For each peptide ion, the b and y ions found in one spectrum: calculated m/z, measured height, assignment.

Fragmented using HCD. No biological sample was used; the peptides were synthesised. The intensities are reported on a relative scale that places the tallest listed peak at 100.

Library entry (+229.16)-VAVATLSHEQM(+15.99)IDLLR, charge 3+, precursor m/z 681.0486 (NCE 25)
175.119 35 y1
288.203 7 y2
329.239 20 b1
400.276 4 b2
401.287 60 y3
499.344 8 b3
504.806 37 b8^2
516.314 19 y4
569.327 100 b9^2
570.381 10 b4
585.800 54 y9^2
629.398 10 y5
633.356 43 b10^2
671.429 36 b5
685.858 7 y11^2
706.874 26 b11^2
736.382 4 y12^2
763.416 13 b12^2
771.901 3 y13^2
776.433 19 y6
784.513 25 b6
820.929 79 b13^2
821.435 67 y14^2
856.954 8 y15^2
871.545 57 b7
877.471 25 b14^2
904.492 39 y7
934.013 12 b15^2
1008.604 3 b8
1033.535 42 y8
1170.594 12 y9
1257.626 10 y10

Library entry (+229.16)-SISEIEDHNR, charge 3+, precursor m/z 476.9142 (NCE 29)
175.119 5 y1
213.614 14 y3^2
271.128 14 y4^2
289.162 10 y2
317.202 3 b1
335.649 10 y5^2
392.191 20 y6^2
426.221 30 y3
430.286 17 b2
456.712 2 y7^2
500.228 2 y8^2
517.318 20 b3
541.248 39 y4
570.790 3 b8^2
627.812 2 b9^2
646.361 100 b4
670.290 62 y5
759.445 19 b5
783.374 12 y6
888.488 5 b6
912.417 2 y7
999.449 2 y8
1003.515 7 b7

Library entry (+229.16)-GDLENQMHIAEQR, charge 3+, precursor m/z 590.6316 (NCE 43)
175.119 35 y1
287.192 5 b1
303.178 74 y2
377.204 10 y6^2
402.219 100 b2
432.220 8 y3
503.257 66 y4
515.303 86 b3
563.775 2 y9^2
577.777 4 b8^2
616.341 89 y5
644.345 92 b4
753.400 43 y6
758.388 51 b5
884.441 15 y7
886.447 44 b6
1012.499 2 y8
1017.487 14 b7
1126.542 3 y9

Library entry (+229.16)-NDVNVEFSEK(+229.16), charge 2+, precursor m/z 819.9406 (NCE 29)
344.213 21 b1
376.276 48 y1
459.240 100 b2
505.318 14 y2
558.308 33 b3
592.350 26 y3
672.351 31 b4
739.419 44 y4
771.420 43 b5
868.461 46 y5
900.462 39 b6
967.530 18 y6
1047.531 18 b7
1081.573 34 y7
1134.563 7 b8
1180.641 45 y8
1263.605 20 b9
1295.668 13 y9

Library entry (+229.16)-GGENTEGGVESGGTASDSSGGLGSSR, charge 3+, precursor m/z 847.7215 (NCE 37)
175.119 12 y1
262.151 7 y2
349.183 6 y3
406.204 23 y4
473.256 9 b3
519.289 5 y5
576.310 10 y6
587.299 20 b4
633.331 23 y7
688.346 19 b5
720.363 20 y8
807.396 50 y9
817.389 38 b6
874.410 17 b7
922.422 25 y10
931.432 100 b8
1009.454 62 y11
1030.500 35 b9
1080.492 32 y12
1159.543 26 b10
1181.539 10 y13
1238.561 11 y14
1246.575 7 b11
1295.582 10 y15
1382.614 15 y16
1511.657 8 y17

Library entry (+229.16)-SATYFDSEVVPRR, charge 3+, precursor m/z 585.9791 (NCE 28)
175.119 49 y1
214.640 14 y3^2
264.174 8 y4^2
313.708 24 y5^2
317.202 6 b1
331.220 2 y2
378.230 7 y6^2
388.239 10 b2
421.746 100 y7^2
428.273 33 y3
479.259 5 y8^2
489.287 33 b3
527.341 10 y4
552.793 4 y9^2
626.410 14 y5
652.350 61 b4
684.849 3 y11^2
720.367 4 y12^2
755.452 5 y6
791.409 15 b12^2
799.419 32 b5
842.484 13 y7
914.446 68 b6
957.511 8 y8
1001.478 12 b7
1104.580 3 y9
1130.520 25 b8
1229.589 6 b9
1328.657 3 b10

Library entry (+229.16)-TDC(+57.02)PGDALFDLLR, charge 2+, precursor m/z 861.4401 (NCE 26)
175.119 26 y1
288.203 2 y2
331.218 15 b1
401.287 76 y3
446.245 97 b2
516.314 4 y4
606.275 28 b3
663.382 3 y5
760.350 2 b5
776.466 3 y6
847.504 99 y7
875.377 100 b6
946.414 11 b7
962.531 2 y8
1019.552 4 y9
1059.498 11 b8
1116.605 27 y10
1206.566 6 b9
1276.635 67 y11
1321.593 52 b10
1391.662 12 y12
1434.677 7 b11
1547.761 13 b12

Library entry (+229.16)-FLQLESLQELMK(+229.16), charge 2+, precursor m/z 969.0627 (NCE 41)
376.276 100 y1
377.239 87 b1
490.323 46 b2
507.316 27 y2
618.381 69 b3
620.400 20 y3
731.465 28 b4
749.443 15 y4
860.508 39 b5
877.501 12 y5
947.540 25 b6
990.586 6 y6
1060.624 9 b7
1077.618 16 y7
1188.683 13 b8
1206.660 9 y8
1317.725 11 b9
1319.744 5 y9

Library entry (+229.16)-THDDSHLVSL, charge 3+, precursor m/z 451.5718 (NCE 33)
110.071 35 H immonium
132.102 27 y1
219.134 25 y2
234.642 5 b2^2
331.218 3 b1
349.669 5 b4^2
393.185 8 b5^2
461.714 100 b6^2
468.277 5 b2
518.256 20 b7^2
567.791 3 b8^2
583.304 4 b3
611.307 2 b9^2
698.331 15 b4
785.363 25 b5
922.422 5 b6

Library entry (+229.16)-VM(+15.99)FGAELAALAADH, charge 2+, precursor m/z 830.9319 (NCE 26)
156.077 100 y1
271.104 22 y2
342.141 24 y3
413.178 16 y4
526.262 8 y5
597.299 9 y6
880.444 12 b6
993.528 8 b7
1064.565 9 b8
1135.602 15 b9
1248.686 11 b10
1319.723 12 b11
1390.760 11 b12
1505.787 29 b13

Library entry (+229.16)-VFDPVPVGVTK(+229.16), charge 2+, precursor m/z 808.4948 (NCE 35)
329.239 39 b1
376.276 21 y1
415.271 3 y6^2
476.307 17 b2
477.323 24 y2
576.392 5 y3
591.334 100 b3
633.413 19 y4
688.387 9 b4
732.482 3 y5
787.455 16 b5
829.534 52 y6
928.603 2 y7
983.576 2 b7
1025.656 24 y8
1040.598 1 b8
1139.666 1 b9
1140.683 3 y9
1287.751 2 y10

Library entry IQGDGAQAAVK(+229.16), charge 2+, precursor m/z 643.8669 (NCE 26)
242.150 72 b2
299.171 17 b3
376.276 73 y1
414.198 14 b4
471.220 13 b5
475.344 50 y2
523.296 100 y9^2
546.381 72 y3
587.325 43 y10^2
617.418 80 y4
741.353 16 b8
745.477 51 y5
816.514 21 y6
873.536 15 y7
911.458 17 b10
988.562 23 y8
1045.584 99 y9